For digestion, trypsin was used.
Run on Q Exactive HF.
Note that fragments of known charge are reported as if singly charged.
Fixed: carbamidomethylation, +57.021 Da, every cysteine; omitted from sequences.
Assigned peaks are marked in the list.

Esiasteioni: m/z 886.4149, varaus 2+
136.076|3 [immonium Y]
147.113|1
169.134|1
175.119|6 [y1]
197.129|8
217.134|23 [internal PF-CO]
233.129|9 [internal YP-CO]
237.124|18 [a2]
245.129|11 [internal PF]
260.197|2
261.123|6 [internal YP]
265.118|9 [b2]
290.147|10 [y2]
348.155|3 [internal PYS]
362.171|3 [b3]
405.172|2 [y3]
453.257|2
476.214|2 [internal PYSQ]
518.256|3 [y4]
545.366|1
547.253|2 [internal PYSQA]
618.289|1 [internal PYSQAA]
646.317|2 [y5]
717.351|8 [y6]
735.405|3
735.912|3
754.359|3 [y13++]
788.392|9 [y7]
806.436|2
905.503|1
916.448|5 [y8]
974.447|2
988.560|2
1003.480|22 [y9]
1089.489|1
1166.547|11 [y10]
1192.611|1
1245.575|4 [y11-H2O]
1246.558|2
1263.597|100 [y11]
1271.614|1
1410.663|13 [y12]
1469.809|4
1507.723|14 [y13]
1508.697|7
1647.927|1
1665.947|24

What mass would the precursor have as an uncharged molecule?
1770.815 Da, i.e. (m/z − 1.00728) × 2.

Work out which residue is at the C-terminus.
It is arginine (R).

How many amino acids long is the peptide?
Residues: 15.

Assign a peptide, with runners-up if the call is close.
TYPFPYSQAAQLDDR (0.99)

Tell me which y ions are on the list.
y1, y2, y3, y4, y5, y6, y7, y8, y9, y10, y11, y12 and y13.

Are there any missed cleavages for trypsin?
None present.

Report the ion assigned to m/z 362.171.
m/z 362.171: b3, the first 3 residues (TYP), charge 1+.

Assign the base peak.
m/z 1263.597 is labelled y11, which refers to the last 11 residues (PYSQAAQLDDR), charge 1+.